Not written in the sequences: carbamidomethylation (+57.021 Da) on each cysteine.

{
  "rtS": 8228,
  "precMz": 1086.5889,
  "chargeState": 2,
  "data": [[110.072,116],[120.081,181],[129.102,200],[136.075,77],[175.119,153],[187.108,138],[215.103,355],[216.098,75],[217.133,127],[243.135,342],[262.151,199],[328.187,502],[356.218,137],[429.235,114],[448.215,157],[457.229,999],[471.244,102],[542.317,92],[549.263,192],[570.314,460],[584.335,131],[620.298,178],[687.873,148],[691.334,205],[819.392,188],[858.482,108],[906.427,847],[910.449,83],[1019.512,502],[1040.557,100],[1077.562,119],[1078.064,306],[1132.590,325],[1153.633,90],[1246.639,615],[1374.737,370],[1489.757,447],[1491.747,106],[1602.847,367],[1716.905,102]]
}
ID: DVLEILDKNLISQAATGESR (very likely, 90%)
Chemical formula: C92H158N26O34 | Theoretical neutral mass: 2171.1434 Da | Mass error: +9.1 ppm | Share of listed intensity explained: 87% | Bond coverage: 17 of 19
Ion assignments: 175.119 (y1) | 187.108 (a2) | 215.103 (b2) | 216.098 (internal SQ) | 243.135 (internal LE) | 262.151 (y2) | 328.187 (b3) | 356.218 (internal LEI) | 429.235 (a4) | 448.215 (y4) | 457.229 (b4) | 471.244 (internal EILD) | 542.317 (a5) | 549.263 (y5) | 570.314 (b5) | 620.298 (y6) | 687.873 (y13^2) | 691.334 (y7) | 819.392 (y8) | 906.427 (y9) | 1019.512 (y10) | 1040.557 (b9) | 1077.562 (prec-H2O^2) | 1078.064 (prec-NH3^2) | 1132.590 (y11) | 1246.639 (y12) | 1374.737 (y13) | 1489.757 (y14) | 1602.847 (y15)

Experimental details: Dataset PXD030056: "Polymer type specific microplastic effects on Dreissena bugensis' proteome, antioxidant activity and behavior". Organism: Dreissena rostriformis bugensis. Conditions of this sample: material: digestive gland. Proteolytic enzyme: trypsin. These spectra were measured on Q Exactive HF-X.